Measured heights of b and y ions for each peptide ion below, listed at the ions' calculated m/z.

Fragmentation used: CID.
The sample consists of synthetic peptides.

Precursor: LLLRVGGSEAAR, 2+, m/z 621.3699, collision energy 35
175.119 = 5 <y1>
227.175 = 19 <b2>
246.156 = 3 <y2>
295.648 = 2 <y6(2+)>
317.193 = 48 <y3>
324.159 = 1 <y7(2+)>
326.729 = 2 <b6(2+)>
340.259 = 4 <b3>
355.240 = 1 <b7(2+)>
446.236 = 4 <y4>
451.744 = 8 <y9(2+)>
463.277 = 5 <b9(2+)>
496.361 = 30 <b4>
498.795 = 4 <b10(2+)>
508.286 = 15 <y10(2+)>
533.268 = 8 <y5>
534.314 = 5 <b11(2+)>
564.828 = 5 <y11(2+)>
590.289 = 25 <y6>
595.429 = 10 <b5>
647.311 = 88 <y7>
652.450 = 6 <b6>
709.472 = 6 <b7>
746.379 = 100 <y8>
796.504 = 10 <b8>
902.480 = 1 <y9>
925.547 = 85 <b9>
996.584 = 28 <b10>
1015.564 = 2 <y10>
1067.621 = 56 <b11>

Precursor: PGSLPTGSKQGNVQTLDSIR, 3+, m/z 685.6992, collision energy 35
242.114 = 5 <b3>
355.198 = 10 <b4>
375.235 = 4 <y3>
416.730 = 1 <y7(2+)>
452.250 = 4 <b5>
477.256 = 2 <b10(2+)>
490.262 = 3 <y4>
553.298 = 3 <b6>
562.788 = 1 <b12(2+)>
603.346 = 5 <y5>
610.320 = 6 <b7>
612.323 = 4 <b13(2+)>
615.826 = 2 <y11(2+)>
676.352 = 20 <b14(2+)>
704.394 = 10 <y6>
723.389 = 1 <y13(2+)>
751.900 = 2 <y14(2+)>
783.418 = 6 <b16(2+)>
802.424 = 4 <y15(2+)>
825.446 = 2 <b9>
832.452 = 10 <y7>
840.931 = 6 <b17(2+)>
850.950 = 100 <y16(2+)>
884.447 = 1 <b18(2+)>
907.492 = 6 <y17(2+)>
931.521 = 2 <y8>
951.008 = 7 <y18(2+)>
979.519 = 6 <y19(2+)>
1102.585 = 2 <y10>

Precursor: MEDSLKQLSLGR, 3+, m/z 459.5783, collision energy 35
173.116 = 2 <y3(2+)>
175.119 = 1 <y1>
216.632 = 2 <y4(2+)>
232.140 = 8 <y2>
261.090 = 25 <b2>
273.174 = 2 <y5(2+)>
337.203 = 5 <y6(2+)>
345.224 = 16 <y3>
352.668 = 1 <b6(2+)>
376.117 = 6 <b3>
401.251 = 8 <y7(2+)>
416.697 = 6 <b7(2+)>
432.257 = 39 <y4>
473.239 = 5 <b8(2+)>
501.309 = 22 <y9(2+)>
516.755 = 5 <b9(2+)>
545.341 = 15 <y5>
558.822 = 100 <y10(2+)>
573.297 = 2 <b10(2+)>
576.233 = 8 <b5>
601.808 = 5 <b11(2+)>
623.344 = 62 <y11(2+)>
673.399 = 8 <y6>
704.328 = 10 <b6>
832.387 = 5 <b7>

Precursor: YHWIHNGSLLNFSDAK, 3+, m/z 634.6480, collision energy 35
218.150 = 9 <y2>
284.142 = 8 <y5(2+)>
301.130 = 31 <b2>
333.177 = 2 <y3>
341.164 = 2 <y6(2+)>
369.180 = 5 <b5(2+)>
397.706 = 2 <y7(2+)>
420.209 = 6 <y4>
426.201 = 11 <b6(2+)>
454.248 = 11 <y8(2+)>
487.209 = 10 <b3>
497.764 = 1 <y9(2+)>
498.228 = 29 <b8(2+)>
554.770 = 38 <b9(2+)>
567.277 = 15 <y5>
583.296 = 4 <y11(2+)>
600.293 = 4 <b4>
611.312 = 52 <b10(2+)>
651.826 = 12 <y12(2+)>
668.333 = 16 <b11(2+)>
681.320 = 49 <y6>
708.367 = 13 <y13(2+)>
737.352 = 8 <b5>
741.867 = 11 <b12(2+)>
785.383 = 4 <b13(2+)>
794.404 = 44 <y7>
801.407 = 100 <y14(2+)>
842.897 = 44 <b14(2+)>
851.395 = 5 <b6>
869.937 = 3 <y15(2+)>
878.416 = 8 <b15(2+)>
907.488 = 16 <y8>
908.416 = 7 <b7>
994.520 = 7 <y9>
995.448 = 5 <b8>
1051.542 = 7 <y10>
1108.532 = 4 <b9>
1165.585 = 6 <y11>
1221.616 = 1 <b10>

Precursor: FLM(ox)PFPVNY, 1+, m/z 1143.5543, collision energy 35
408.195 = 4 <b3>
492.245 = 34 <y4>
505.248 = 2 <b4>
639.314 = 4 <y5>
652.316 = 23 <b5>
736.366 = 100 <y6>
749.369 = 2 <b6>
848.438 = 30 <b7>
883.402 = 19 <y7>
962.480 = 20 <b8>

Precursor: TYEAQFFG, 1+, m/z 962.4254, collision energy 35
370.176 = 1 <y3>
394.161 = 7 <b3>
465.198 = 8 <b4>
498.235 = 6 <y4>
569.272 = 6 <y5>
593.257 = 19 <b5>
698.314 = 7 <y6>
740.325 = 89 <b6>
887.393 = 100 <b7>

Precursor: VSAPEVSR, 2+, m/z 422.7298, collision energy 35
175.119 = 1 <y1>
187.108 = 17 <b2>
258.145 = 7 <b3>
262.151 = 3 <y2>
294.161 = 37 <y5(2+)>
329.680 = 67 <y6(2+)>
355.198 = 2 <b4>
361.219 = 3 <y3>
373.196 = 2 <y7(2+)>
484.240 = 1 <b5>
490.262 = 4 <y4>
583.309 = 2 <b6>
587.315 = 100 <y5>
658.352 = 49 <y6>
745.384 = 16 <y7>

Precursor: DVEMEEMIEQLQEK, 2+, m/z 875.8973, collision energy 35
276.155 = 10 <y2>
344.145 = 6 <b3>
404.214 = 30 <y3>
475.186 = 5 <b4>
517.298 = 37 <y4>
574.287 = 1 <y9(2+)>
604.228 = 9 <b5>
645.357 = 49 <y5>
704.328 = 7 <y11(2+)>
733.271 = 20 <b6>
768.850 = 18 <y12(2+)>
774.399 = 100 <y6>
818.384 = 3 <y13(2+)>
864.311 = 31 <b7>
887.483 = 31 <y7>
977.395 = 80 <b8>
1018.524 = 28 <y8>
1106.438 = 52 <b9>
1147.566 = 27 <y9>
1234.497 = 32 <b10>
1276.609 = 15 <y10>
1347.581 = 84 <b11>
1407.649 = 10 <y11>
1475.639 = 22 <b12>
1604.682 = 16 <b13>

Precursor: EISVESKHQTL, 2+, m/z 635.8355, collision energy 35
233.150 = 2 <y2>
243.134 = 3 <b2>
330.166 = 1 <b3>
361.208 = 2 <y3>
421.722 = 2 <y7(2+)>
471.256 = 3 <y8(2+)>
498.267 = 5 <y4>
514.772 = 28 <y9(2+)>
519.764 = 11 <b9(2+)>
558.277 = 3 <b5>
570.288 = 18 <b10(2+)>
571.314 = 7 <y10(2+)>
626.362 = 100 <y5>
713.394 = 14 <y6>
773.404 = 2 <b7>
842.437 = 18 <y7>
941.505 = 3 <y8>
1028.537 = 11 <y9>
1038.521 = 3 <b9>

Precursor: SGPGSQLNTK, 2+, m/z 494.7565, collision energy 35
242.114 = 1 <b3>
248.160 = 3 <y2>
299.135 = 3 <b4>
362.203 = 5 <y3>
386.167 = 1 <b5>
422.730 = 100 <y8(2+)>
451.241 = 7 <y9(2+)>
475.287 = 4 <y4>
603.346 = 5 <y5>
627.310 = 2 <b7>
690.378 = 7 <y6>
741.353 = 2 <b8>
747.400 = 4 <y7>
842.400 = 2 <b9>
844.452 = 2 <y8>